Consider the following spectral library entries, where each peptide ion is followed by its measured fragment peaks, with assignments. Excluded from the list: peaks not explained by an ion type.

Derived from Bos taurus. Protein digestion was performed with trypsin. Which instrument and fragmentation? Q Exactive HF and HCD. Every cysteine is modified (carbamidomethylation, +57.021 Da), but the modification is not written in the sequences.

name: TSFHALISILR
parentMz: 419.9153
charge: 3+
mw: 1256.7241
peakList:
- [175.120, 54, "y1"]
- [288.202, 34, "y2"]
- [488.322, 100, "y4"]
- [601.407, 31, "y5"]
- [657.337, 27, "b6"]
- [714.494, 29, "y6"]
- [785.531, 26, "y7"]
Conf.: 0.99

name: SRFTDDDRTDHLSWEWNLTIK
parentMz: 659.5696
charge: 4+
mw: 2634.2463
peakList:
- [147.112, 49, "y1"]
- [159.092, 100, "imm(W)"]
- [361.244, 22, "y3"]
- [588.368, 30, "y5"]
- [605.261, 18, "b10++"]
- [607.287, 19, "b5"]
- [673.786, 23, "b11++"]
- [674.289, 30, "b11++ isotope"]
- [722.307, 60, "b6"]
- [774.444, 49, "y6"]
- [903.494, 29, "y7"]
- [1089.568, 20, "y8"]
- [1090.573, 22, "y8 isotope"]
- [1176.596, 26, "y9"]
- [1177.594, 28, "y9 isotope"]
Conf.: 0.99

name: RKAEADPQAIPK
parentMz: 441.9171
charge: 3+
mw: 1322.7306
peakList:
- [147.113, 32, "y1"]
- [201.087, 7, "AE internal"]
- [226.119, 35, "PQ internal"]
- [226.154, 24, "y2-H2O"]
- [244.166, 100, "y2"]
- [297.157, 33, "PQA internal"]
- [327.204, 11, "y6++"]
- [336.177, 20, "b6++"]
- [410.239, 28, "PQAI internal"]
- [412.180, 7, "ADPQ internal"]
- [484.252, 14, "b9++"]
- [485.285, 12, "b4"]
- [556.326, 24, "b5"]
- [653.395, 24, "y6"]
- [671.348, 49, "b6"]
Conf.: 0.99